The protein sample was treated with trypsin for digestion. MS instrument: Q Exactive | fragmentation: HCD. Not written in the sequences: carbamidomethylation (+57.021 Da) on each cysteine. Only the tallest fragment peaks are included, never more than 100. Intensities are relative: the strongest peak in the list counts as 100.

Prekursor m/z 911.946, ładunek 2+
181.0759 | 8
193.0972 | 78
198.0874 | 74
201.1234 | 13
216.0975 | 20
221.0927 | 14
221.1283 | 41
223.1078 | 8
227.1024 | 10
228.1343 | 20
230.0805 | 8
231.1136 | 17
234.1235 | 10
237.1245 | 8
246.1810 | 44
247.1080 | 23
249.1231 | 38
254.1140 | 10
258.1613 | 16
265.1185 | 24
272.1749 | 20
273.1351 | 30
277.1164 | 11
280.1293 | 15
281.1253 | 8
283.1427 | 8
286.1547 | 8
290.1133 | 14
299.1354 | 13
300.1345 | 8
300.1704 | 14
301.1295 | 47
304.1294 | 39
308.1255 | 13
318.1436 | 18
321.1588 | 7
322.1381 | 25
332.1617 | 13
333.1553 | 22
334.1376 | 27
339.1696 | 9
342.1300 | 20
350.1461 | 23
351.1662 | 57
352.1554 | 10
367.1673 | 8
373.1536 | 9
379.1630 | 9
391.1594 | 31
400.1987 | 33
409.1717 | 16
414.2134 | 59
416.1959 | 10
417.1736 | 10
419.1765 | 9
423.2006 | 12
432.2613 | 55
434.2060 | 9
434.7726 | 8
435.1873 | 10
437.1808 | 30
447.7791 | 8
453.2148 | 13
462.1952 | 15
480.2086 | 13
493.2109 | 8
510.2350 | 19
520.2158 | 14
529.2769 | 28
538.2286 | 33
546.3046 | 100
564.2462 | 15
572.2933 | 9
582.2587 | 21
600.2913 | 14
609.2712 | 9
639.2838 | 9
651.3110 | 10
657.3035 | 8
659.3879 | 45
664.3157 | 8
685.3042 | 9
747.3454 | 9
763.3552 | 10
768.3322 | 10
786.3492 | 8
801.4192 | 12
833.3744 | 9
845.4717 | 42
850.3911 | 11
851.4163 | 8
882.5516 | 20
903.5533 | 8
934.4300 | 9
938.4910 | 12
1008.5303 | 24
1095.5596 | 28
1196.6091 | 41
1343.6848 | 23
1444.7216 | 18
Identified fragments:
y2 +VK: 246.18
y3 +W: 432.26
y4 +N: 546.30
y5 +I: 659.39
y6 +W: 845.47
y7 +Y: 1008.53
y8 +S: 1095.56
y9 +T: 1196.61
y10 +F: 1343.68
y11 +T: 1444.72
b3 +ASG: 216.10
b4 +Y: 379.16
b5 +T: 480.21
y4-NH3: 529.28
b3-H2O: 198.09
b5-H2O: 462.20
b6-H2O: 609.27
a4: 351.17
int. SGY-H2O: 290.11
int. GYT-H2O: 304.13
int. SGY: 308.13
int. GYT: 322.14
int. NWV: 400.20
int. SGYT: 409.17
int. WIN: 414.21
int. SYW: 437.18
int. TSYW: 538.23
int. WINW: 600.29
Candidate: ASGYTFTSYWINWVK (confidence 0.99)
Cleavages seen: 11 of 14 | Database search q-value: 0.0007 | Order not shown by the fragments: A1-G3, V14-K15